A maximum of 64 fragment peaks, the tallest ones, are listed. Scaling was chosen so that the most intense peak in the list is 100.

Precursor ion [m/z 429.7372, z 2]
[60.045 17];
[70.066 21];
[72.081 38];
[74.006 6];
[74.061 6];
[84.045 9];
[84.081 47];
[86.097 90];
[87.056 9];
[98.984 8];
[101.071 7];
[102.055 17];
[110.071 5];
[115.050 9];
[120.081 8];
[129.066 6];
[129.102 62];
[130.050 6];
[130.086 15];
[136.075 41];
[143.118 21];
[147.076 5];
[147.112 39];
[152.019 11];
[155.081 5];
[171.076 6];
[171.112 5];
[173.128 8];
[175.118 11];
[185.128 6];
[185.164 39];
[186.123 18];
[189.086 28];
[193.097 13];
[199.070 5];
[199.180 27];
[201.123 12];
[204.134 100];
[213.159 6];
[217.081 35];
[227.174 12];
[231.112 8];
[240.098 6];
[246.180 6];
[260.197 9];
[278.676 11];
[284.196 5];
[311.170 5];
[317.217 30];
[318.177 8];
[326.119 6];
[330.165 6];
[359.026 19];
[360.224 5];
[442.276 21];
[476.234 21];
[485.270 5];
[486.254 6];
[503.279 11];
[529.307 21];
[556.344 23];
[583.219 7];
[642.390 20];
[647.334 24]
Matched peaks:
m/z 175.118: y1 +R
m/z 442.276: y4 +PVA
m/z 529.307: y5 +S
m/z 642.390: y6 +L
m/z 217.081: b2 +SE
m/z 330.165: b3 +L
m/z 199.070: b2-H2O
m/z 60.045: a1
m/z 189.086: a2
m/z 70.066: immonium P
m/z 72.081: immonium V
m/z 84.045: immonium E-H2O
m/z 86.097: immonium L/I
m/z 102.055: immonium E
Candidate sequences:
1. SELSPVAR (0.95)
Chemical formula: C36H63N11O13
Theoretical neutral mass: 857.4607 Da
Precursor neutral mass: 857.460 Da
Residues whose order the peaks leave open: S1-E2, P5-A7

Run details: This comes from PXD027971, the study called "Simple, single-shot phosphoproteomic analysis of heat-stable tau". Species in the dataset: Macaca mulatta and Rattus norvegicus. Heat-stable (boiled, high salt, beta-mercaptoethanol) brain lysate; DTT or TCEP reduction, iodoacetamide alkylation, trypsin digestion, C18 desalting; total or TiO2-enriched phosphopeptides; nanoAcquity C18 140 min gradient, Q Exactive Plus, top-20 DDA HCD. The sample: material: dorsolateral prefrontal cortex; time: 15.5 years of age; age group: young; extract: heat-stable fraction, total lysate (unenriched). enzyme=trypsin.